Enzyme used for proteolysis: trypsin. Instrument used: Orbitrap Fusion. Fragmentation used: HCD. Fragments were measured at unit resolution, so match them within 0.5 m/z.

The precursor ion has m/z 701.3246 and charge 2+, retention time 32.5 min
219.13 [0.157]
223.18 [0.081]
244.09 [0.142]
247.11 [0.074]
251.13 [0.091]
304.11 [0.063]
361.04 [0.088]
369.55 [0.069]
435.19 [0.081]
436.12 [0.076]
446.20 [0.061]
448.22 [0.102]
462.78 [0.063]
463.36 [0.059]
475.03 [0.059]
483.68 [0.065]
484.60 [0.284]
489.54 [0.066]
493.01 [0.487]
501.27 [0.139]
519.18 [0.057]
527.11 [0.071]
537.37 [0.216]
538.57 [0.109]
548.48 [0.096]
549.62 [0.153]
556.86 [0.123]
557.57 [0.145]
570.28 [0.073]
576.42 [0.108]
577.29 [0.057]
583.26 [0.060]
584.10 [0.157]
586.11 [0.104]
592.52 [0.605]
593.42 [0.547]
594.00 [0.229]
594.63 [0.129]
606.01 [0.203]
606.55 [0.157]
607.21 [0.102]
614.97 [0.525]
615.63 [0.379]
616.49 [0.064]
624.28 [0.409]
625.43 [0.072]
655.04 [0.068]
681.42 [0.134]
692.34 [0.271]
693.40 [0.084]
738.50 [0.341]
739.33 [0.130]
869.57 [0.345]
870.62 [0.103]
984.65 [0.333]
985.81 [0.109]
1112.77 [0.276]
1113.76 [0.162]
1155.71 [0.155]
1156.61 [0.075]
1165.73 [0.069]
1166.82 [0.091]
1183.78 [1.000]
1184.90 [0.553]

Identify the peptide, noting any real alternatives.
HIGTQSGGMDQAIS (99%)

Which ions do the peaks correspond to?
219.13 -> y2 | 223.18 -> a2 | 251.13 -> b2 | 493.01 -> b10++ | 537.37 -> b5 | 556.86 -> b11++ | 592.52 -> b12++ | 606.55 -> b6-H2O | 624.28 -> b6 | 625.43 -> b6 M+1 | 681.42 -> b7 | 692.34 -> prec-H2O++ | 738.50 -> b8 | 739.33 -> b8 M+1 | 869.57 -> b9 | 870.62 -> b9 M+1 | 984.65 -> b10 | 985.81 -> b10 M+1 | 1112.77 -> b11 | 1113.76 -> b11 M+1 | 1155.71 -> a12 | 1165.73 -> b12-H2O | 1183.78 -> b12 | 1184.90 -> b12 M+1

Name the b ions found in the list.
b2, b5, b6, b7, b8, b9, b10, b11 and b12.